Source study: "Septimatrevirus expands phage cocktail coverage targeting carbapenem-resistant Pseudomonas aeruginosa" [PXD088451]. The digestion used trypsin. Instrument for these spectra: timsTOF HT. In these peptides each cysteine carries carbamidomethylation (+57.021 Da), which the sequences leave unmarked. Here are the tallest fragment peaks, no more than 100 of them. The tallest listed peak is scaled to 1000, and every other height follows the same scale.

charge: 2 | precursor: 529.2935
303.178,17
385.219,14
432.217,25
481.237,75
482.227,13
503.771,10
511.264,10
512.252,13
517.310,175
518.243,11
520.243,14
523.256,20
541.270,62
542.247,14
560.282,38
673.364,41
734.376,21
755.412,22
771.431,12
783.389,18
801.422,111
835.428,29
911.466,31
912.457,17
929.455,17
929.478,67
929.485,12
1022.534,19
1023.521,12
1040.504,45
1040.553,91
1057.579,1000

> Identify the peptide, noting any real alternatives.
KQQLQEQR, probability 99%

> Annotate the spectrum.
303.18 y2, 385.22 b3, 432.22 y3, 560.28 y4, 673.36 y5, 755.41 b6, 801.42 y6, 911.47 y7-H2O, 912.46 y7-NH3, 929.48 y7, 1057.58 p

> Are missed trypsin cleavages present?
1, namely after K1.

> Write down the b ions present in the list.
b3 and b6.

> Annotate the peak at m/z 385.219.
At m/z 385.219 the ion is b3, which denotes the first 3 residues (KQQ), charge 1+.

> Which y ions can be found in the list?
y2, y3, y4, y5, y6 and y7.